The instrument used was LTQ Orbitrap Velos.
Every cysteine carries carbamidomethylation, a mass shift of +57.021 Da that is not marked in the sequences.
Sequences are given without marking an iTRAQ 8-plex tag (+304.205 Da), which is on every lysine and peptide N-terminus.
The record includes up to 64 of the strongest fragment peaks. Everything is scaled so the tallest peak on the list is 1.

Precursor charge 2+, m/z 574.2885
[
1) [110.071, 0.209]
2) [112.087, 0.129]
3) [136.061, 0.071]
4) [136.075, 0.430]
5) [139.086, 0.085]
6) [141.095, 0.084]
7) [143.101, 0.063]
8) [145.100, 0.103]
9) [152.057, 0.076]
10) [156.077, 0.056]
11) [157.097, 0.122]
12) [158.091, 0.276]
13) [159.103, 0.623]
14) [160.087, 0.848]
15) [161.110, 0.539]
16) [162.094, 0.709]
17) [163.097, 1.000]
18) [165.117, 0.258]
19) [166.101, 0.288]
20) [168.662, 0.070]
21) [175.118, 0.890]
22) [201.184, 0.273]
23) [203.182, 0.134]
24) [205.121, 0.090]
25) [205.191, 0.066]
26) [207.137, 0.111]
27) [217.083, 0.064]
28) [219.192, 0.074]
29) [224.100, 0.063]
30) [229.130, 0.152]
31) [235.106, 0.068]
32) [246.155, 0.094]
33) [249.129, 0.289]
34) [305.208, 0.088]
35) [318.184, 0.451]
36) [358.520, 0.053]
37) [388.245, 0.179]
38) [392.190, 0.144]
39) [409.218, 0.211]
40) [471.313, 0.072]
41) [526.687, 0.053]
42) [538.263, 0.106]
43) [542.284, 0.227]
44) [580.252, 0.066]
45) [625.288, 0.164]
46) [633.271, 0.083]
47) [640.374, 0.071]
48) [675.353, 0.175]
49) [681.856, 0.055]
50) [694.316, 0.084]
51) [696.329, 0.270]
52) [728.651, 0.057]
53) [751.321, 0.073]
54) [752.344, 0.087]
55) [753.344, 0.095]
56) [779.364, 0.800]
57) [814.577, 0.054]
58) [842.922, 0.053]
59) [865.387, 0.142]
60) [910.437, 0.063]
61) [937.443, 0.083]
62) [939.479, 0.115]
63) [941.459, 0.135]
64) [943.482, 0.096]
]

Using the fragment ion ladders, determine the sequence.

The 2+ precursor at m/z 574.2885 corresponds to a neutral mass of 1146.562 Da.

y series, read from the C-terminus, beginning at water plus a proton (19.018):
y1 175.118: +156.100 = R
y2 246.155: +71.037 = A
y3 409.218: +163.063 = Y
y4 538.263: +129.045 = E
y5 625.288: +87.025 = S
y6 696.329: +71.041 = A
From the last y ion to the intact peptide (MH+): 451.24 = M(+15.99) with the terminal +304.21

Sequence matched: M[Oxidation]ASEYAR (theoretical mass 1146.565 Da).

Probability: 0.99
Matched peaks:
mz,ion
175.118,y(1)
136.075,imm. Y
158.091,y(1)-NH3
696.329,y(6)
542.284,precursor-CH4SO²⁺
409.218,y(3)
675.353,b(4)-CH4SO
625.288,y(5)
229.130,y(2)-NH3
392.190,y(3)-NH3
112.087,imm. R-NH3
538.263,y(4)
246.155,y(2)
305.208,intact tag